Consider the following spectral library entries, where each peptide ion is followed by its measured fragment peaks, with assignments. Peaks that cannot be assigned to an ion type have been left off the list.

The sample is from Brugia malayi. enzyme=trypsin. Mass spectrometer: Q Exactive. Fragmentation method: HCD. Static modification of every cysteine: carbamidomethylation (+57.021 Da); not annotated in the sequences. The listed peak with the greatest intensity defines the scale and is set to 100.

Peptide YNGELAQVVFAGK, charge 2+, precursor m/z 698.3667
101.071	3	imm. Q
102.055	2	imm. E
120.080	14	imm. F
129.102	10	y1-H2O
130.086	7	y1-NH3
136.075	100	imm. Y
147.112	11	y1
171.148	2	VV-CO internal
172.071	3	NG internal
186.123	2	y2-H2O
187.071	3	GE internal
187.107	2	y2-NH3
191.117	3	FA-CO internal
199.143	3	VV internal
200.102	13	AQ internal
200.138	2	QV-CO internal
204.133	20	y2
215.139	2	EL-CO internal
219.112	2	FA internal
228.133	2	QV internal
243.133	2	EL internal
250.117	3	a2
261.086	12	b2-NH3
275.170	15	y3
278.113	25	b2
299.170	3	AQV internal
300.154	3	GEL internal
301.113	8	NGE internal
313.185	2	LAQ internal
317.122	2	b3-H2O
335.133	7	b3
371.191	3	GELA internal
398.238	2	AQVV internal
412.254	2	LAQV internal
414.194	2	NGEL internal
422.238	22	y4
436.181	2	a4
447.148	3	b4-NH3
464.177	6	b4
521.306	9	y5
620.375	6	y6
689.359	8	precursor-H2O²⁺
689.851	2	precursor-NH3²⁺
748.432	14	y7
819.470	23	y8
932.554	14	y9
1118.613	15	y11
1232.654	2	y12
Reliability: very high

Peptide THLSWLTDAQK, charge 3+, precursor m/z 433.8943
101.071	16	imm. Q
110.071	43	imm. H
129.102	39	y1-H2O
130.086	15	y1-NH3
147.112	23	y1
159.076	10	DA-CO internal
159.091	50	imm. W
173.128	6	LS-CO internal
187.071	9	DA internal
189.086	11	TD-CO internal
199.071	4	TD-H2O internal
200.102	14	AQ internal
201.122	4	LS internal
211.118	9	a2
215.138	3	LT internal
217.081	35	TD internal
221.102	9	b2-H2O
223.155	7	HL-CO internal
239.113	100	b2
246.123	5	SW-CO internal
251.149	14	HL internal
257.160	14	y2-H2O
258.144	32	y2-NH3
270.107	3	TDA-H2O internal
274.118	3	SW internal
275.170	12	y2
281.644	10	y5²⁺
288.118	14	TDA internal
313.157	6	b5²⁺
315.128	4	DAQ internal
329.181	6	y3-NH3
334.186	6	b3-H2O
338.183	8	y6²⁺
346.207	38	y3
352.196	43	b3
416.176	5	TDAQ internal
421.218	25	b4-H2O
427.890	37	precursor-H2O³⁺
439.228	18	b4
444.207	4	y4-NH3
461.234	37	y4
544.270	4	y5-H2O
545.252	4	y5-NH3
562.281	93	y5
597.312	10	a5
607.296	25	b5-H2O
625.307	22	b5
657.354	8	y6-H2O
675.364	10	y6
720.380	4	b6-H2O
738.390	7	b6
Reliability: very high